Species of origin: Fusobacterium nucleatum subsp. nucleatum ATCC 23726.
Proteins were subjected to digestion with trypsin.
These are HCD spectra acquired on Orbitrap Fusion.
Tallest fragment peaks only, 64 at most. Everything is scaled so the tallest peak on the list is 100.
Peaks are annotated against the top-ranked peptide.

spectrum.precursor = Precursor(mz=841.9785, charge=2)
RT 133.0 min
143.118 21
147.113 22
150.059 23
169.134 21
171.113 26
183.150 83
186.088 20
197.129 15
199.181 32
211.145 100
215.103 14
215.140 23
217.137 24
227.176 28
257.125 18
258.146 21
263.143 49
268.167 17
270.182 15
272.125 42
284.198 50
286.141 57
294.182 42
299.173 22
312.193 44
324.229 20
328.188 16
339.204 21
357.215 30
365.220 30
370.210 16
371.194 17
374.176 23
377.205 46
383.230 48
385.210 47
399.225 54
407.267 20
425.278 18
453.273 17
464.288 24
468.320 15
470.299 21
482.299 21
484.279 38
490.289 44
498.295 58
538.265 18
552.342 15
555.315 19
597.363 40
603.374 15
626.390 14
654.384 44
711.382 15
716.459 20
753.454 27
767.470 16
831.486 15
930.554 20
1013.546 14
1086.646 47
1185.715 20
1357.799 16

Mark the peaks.
* 150.059 = y1
* 215.103 = b2
* 263.143 = y2
* 272.125 = b3
* 357.215 = a4
* 385.210 = b4
* 470.299 = a5
* 498.295 = b5
* 597.363 = b6
* 626.390 = a7
* 654.384 = b7
* 753.454 = b8

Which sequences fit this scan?
VDGLLVGVIANAQGLLM 99%

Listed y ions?
y1 and y2.

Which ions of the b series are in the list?
b2, b3, b4, b5, b6, b7 and b8.

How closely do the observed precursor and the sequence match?
Expected m/z 841.9791; deviation -0.7 ppm.

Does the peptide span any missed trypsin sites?
Count: 0.